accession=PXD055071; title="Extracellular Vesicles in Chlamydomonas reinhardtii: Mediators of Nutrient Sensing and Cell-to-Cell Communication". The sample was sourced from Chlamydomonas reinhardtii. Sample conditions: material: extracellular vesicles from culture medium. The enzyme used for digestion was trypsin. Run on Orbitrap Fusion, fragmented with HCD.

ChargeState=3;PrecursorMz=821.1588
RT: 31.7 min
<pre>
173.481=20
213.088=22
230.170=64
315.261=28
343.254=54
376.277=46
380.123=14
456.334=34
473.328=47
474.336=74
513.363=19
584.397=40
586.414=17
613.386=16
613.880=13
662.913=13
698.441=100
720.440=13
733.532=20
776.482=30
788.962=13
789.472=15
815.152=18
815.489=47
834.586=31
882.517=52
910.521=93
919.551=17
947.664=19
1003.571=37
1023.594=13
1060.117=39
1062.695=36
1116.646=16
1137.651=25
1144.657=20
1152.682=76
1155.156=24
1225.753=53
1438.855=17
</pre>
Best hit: (+229.16)-ILGANPDINVYDITK(+229.16)K(+229.16), very strong
Modifications: a TMT 6/10/11-plex tag on the N-terminus, a TMT 6/10/11-plex tag on K15 and a TMT 6/10/11-plex tag on K16
Molecular formula: C104[13C]12H192N23[15N]3O31
Theoretical neutral mass: 2460.4560 Da
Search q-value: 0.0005
Protein: Carboxypeptidase (CHLRE_06g279400v5, A8J1Y2)
Residues: 288-303
Protein's organism: Chlamydomonas reinhardtii
Precursor neutral mass: 2460.455 Da
Order taken from the database: P6-D7
Peak identities:
  376.277 y1 +K(+229.16)
  733.532 y2 +K(+229.16)
  834.586 y3 +T
  947.664 y4 +I
  474.336 y4^2
  1062.695 y5 +D
  1225.753 y6 +Y
  613.386 y6^2
  662.913 y7^2 +V
  1438.855 y8 +N
  776.482 y9^2 +I
  882.517 y11^2 +PD
  1003.571 y14^2 +GAN
  1060.117 y15^2 +L
  343.254 b1 +(+229.16)-I
  456.334 b2 +L
  513.363 b3 +G
  584.397 b4 +A
  698.441 b5 +N
  910.521 b7 +PD
  1023.594 b8 +I
  1137.651 b9 +N
  315.261 a1
  815.152 parent-18^3
  815.489 parent-17^3
  213.088 internal-PD
  230.170 intact tag